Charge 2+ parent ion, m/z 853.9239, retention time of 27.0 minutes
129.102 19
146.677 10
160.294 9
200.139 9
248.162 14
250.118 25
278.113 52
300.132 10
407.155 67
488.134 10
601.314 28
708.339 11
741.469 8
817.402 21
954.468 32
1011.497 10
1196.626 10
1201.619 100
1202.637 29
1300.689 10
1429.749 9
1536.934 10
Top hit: NYEVPGKDYFFVTK
Confidence in the match: 90%
Modifications: none
Calculated mass: 1705.8352 Da
Bond coverage: 4 of 13
Protein match: Guanylate kinase (gmk, A0A4P9C6J6)
Residues: 53-66
Observed mass: 1705.833 Da
Peak assignments: [(129.102, "y(1)-H2O"), (248.162, "y(2)"), (250.118, "a(2)"), (278.113, "b(2)"), (407.155, "b(3)"), (601.314, "y(10)(2+)"), (1201.619, "y(10)"), (1300.689, "y(11)"), (1429.749, "y(12)")]

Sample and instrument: Taxonomy: Eubacterium maltosivorans. The proteins had been digested by trypsin. The spectra come from Orbitrap Exploris 480, and fragmentation was by HCD.